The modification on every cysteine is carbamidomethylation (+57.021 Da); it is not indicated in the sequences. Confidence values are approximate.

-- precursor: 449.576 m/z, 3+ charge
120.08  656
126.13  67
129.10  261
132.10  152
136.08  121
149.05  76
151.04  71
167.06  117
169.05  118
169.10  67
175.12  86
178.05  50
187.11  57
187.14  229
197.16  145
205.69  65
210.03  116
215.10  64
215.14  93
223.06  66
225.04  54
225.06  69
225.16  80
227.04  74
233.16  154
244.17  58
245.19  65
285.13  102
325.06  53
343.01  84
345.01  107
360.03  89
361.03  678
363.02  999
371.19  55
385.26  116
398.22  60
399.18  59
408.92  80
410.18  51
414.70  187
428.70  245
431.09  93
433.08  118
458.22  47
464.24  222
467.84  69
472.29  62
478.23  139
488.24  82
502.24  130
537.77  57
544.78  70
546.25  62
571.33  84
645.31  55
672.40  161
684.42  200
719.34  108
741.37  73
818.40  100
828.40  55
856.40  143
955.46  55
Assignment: VDDKVNFHFIL [good, 85%]
Elemental formula: C64H95N15O17
Protein match: Ubiquitin carboxyl-terminal hydrolase isozyme L1 (UCHL1, P09936)
Protein positions: 154-164
Protein's organism: Homo sapiens
Precursor neutral mass: 1345.706 Da
Peptide ends: one end was not made by the enzyme
Order not fixed by the main ion series: V1-D2, D3-K4, V5-F7
Marked peaks: y1 (132.10); y2 (245.19); b2 (215.10); b4 (458.22); b7 (818.40); b8 (955.46); b8^2 (478.23); a2 (187.11); imm(F) (120.08)

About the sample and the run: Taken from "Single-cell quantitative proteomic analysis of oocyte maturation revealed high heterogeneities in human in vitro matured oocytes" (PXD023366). The sample comes from Homo sapiens. Experimental condition: material: oocyte (single cell); time: germinal vesicle stage; treatment: none (immature). Digestion of the proteins employed trypsin. Instrument used: Q Exactive HF. Fragmentation used: HCD.